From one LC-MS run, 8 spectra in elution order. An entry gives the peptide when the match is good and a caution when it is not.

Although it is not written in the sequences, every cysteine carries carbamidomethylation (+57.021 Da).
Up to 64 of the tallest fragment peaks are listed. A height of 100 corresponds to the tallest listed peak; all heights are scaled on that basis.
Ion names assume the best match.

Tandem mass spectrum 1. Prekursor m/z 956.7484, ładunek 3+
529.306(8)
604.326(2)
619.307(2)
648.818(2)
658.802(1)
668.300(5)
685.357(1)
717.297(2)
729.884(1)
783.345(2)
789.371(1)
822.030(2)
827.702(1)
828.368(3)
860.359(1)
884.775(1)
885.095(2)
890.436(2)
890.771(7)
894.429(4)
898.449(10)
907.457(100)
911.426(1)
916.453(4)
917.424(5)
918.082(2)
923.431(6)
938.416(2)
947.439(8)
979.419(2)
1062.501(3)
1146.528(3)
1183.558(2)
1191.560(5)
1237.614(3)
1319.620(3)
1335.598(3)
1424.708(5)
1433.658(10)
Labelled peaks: 529.306 y5, 668.300 y12-H3PO4 2+, 685.357 y7-H3PO4, 717.297 y12 2+, 783.345 y7, 860.359 y23 3+, 894.429 b9, 911.426 y8, 923.431 precursor-H3PO4 3+, 1062.501 b11, 1319.620 b13, 1335.598 y12-H3PO4, 1433.658 b14
Matches:
#1 SSLPLDHGSPAQENPES(+79.97)EKSS(+79.97)PAVSR isolated at M+2 [70%]
#2 SSLPLDHGSPAQENPES(+79.97)EKS(+79.97)SPAVSR isolated at M+2 [15%]

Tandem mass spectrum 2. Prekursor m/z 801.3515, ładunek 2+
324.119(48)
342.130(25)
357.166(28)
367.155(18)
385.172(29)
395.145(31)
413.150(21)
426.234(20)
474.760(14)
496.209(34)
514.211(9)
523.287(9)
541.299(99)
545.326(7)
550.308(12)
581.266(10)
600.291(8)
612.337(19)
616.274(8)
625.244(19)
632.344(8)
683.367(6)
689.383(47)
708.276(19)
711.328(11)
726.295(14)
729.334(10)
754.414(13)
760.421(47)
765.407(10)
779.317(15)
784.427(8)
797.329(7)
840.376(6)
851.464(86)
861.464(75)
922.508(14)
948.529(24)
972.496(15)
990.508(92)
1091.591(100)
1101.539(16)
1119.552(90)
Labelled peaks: 385.172 b4-H3PO4, 514.211 b5-H3PO4, 545.326 y5, 689.383 y7, 760.421 y8, 861.464 y9, 972.496 y10-H2O, 990.508 y10, 1101.539 y11-H2O, 1119.552 y11
Matches:
#1 SS(+79.97)DLEETAGSTSIPK [50%]
#2 S(+79.97)SDLEETAGSTSIPK [40%]

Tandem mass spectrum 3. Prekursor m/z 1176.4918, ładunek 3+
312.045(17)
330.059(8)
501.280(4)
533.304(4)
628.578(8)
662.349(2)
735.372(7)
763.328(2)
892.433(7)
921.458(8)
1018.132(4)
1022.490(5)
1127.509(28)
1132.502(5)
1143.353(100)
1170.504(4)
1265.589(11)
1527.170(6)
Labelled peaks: 501.280 b5, 533.304 y5, 662.349 y6, 735.372 b7, 892.433 y8, 921.458 b8, 1022.490 b9, 1265.589 b11
Matches:
#1 RSTGVSFWTQDSDENEQEQQS(+79.97)DTEEGSNKK isolated at M+1 [40%]
#2 RSTGVSFWTQDS(+79.97)DENEQEQQSDTEEGSNKK isolated at M+1 [40%]

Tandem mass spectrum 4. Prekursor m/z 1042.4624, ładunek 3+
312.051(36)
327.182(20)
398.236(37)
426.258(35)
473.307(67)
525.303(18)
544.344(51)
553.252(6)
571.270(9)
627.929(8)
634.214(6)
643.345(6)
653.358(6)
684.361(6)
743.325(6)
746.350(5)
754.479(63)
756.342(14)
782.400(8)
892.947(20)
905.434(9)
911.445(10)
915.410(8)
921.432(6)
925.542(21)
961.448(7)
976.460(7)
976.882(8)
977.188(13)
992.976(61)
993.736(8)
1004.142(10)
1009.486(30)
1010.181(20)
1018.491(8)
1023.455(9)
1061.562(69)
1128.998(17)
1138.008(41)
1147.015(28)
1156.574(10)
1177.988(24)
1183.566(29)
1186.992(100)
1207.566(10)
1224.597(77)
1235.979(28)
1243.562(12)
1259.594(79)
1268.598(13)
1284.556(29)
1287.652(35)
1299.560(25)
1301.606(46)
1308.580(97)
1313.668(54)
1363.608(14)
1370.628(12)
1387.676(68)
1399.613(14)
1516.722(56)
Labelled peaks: 398.236 internal APTK, 473.307 y4, 525.303 b6, 544.344 y5, 653.358 b7, 743.325 y13 2+, 754.479 y7, 782.400 b8, 911.445 b9, 925.542 y9, 1023.455 b10-NH3, 1207.566 y11, 1284.556 b12, 1387.676 y13-H3PO4, 1516.722 y14-H3PO4
Matches:
#1 PTAGVVQEEEEDNLEYDS(+79.97)DGNPIAPTKK [90%]

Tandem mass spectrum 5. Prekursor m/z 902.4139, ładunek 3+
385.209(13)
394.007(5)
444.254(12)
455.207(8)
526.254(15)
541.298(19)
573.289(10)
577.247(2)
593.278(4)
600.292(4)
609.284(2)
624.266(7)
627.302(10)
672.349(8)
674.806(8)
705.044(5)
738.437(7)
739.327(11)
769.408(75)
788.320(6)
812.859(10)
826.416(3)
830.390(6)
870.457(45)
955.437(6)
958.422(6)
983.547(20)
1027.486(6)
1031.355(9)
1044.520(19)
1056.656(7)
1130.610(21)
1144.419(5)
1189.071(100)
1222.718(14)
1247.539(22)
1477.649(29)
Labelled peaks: 385.209 y7 2+, 526.254 internal PVEEA, 573.289 y5, 577.247 b6-H3PO4, 593.278 b11-H3PO4 2+, 672.349 y6, 674.806 b12-H3PO4 2+, 739.327 b13-H3PO4 2+, 769.408 y7, 788.320 b13 2+, 812.859 b14-H3PO4 2+, 830.390 b8-H3PO4, 870.457 y8, 983.547 y9, 1044.520 y18 2+, 1130.610 y10, 1189.071 y21-H3PO4 2+, 1477.649 b13-H3PO4
Matches:
#1 MVGS(+79.97)YGPRPEEYEFLTPVEEAPK [99%]

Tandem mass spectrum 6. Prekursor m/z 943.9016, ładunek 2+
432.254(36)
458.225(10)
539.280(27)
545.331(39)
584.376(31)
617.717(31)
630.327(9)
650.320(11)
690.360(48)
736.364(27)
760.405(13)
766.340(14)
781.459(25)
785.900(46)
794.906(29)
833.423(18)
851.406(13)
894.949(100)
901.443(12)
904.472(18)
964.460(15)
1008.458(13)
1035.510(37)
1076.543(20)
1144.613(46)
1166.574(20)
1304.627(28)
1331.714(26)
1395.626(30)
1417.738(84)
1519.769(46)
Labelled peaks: 736.364 y6, 851.406 y7, 964.460 y8, 1035.510 y9, 1166.574 y10, 1395.626 y12
Matches:
#1 PAGS(+79.97)VNDMALDAFDLDR [90%]

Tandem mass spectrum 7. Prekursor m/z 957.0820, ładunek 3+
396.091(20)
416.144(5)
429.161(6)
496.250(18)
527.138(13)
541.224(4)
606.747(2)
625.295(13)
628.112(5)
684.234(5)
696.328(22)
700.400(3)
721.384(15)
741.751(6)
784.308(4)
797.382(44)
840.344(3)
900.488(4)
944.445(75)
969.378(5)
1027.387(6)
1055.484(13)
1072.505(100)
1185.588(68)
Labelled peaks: 416.144 internal NEGD, 496.250 y4, 541.224 internal PENAE, 625.295 y5, 696.328 y6, 797.382 y7, 944.445 y8, 1055.484 y9-NH3, 1072.505 y9, 1185.588 y10
Matches:
#1 S(+79.97)PMM(+15.99)PENAENEGDALLQFTAEFSSR isolated at M+2 [40%]
#2 S(+79.97)PM(+15.99)MPENAENEGDALLQFTAEFSSR isolated at M+2 [35%]
#3 S(+79.97)PM(+15.99)MPEN(+0.98)AENEGDALLQFTAEFSSR isolated at M+1 [5%]

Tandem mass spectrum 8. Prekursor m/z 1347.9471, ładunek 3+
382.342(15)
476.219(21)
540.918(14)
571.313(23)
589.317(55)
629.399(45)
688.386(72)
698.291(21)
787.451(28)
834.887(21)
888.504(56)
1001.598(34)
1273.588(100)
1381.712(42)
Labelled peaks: 571.313 b5, 589.317 y5, 688.386 y6, 787.451 y7, 888.504 y8, 1001.598 y9, 1381.712 b12
Matches:
#1 LNTLEPLEDQDLPMNELDES(+79.97)EEEEM(+15.99)ITVVLEEAK isolated at M+1 [30%]
#2 LNTLEPLEDQDLPM(+15.99)NELDES(+79.97)EEEEMITVVLEEAK isolated at M+1 [25%]

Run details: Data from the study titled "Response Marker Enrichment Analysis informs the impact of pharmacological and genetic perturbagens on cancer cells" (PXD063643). This one is from Homo sapiens. Sample details: strain: P31/FUJ; material: acute myeloid leukaemia cell line cells; health: acute myeloid leukaemia; treatment: cytarabine; dose: 2 µM; time: 2 h; extract: phosphopeptide enrichment (TiO2). Protease used: trypsin. Measured on Q Exactive.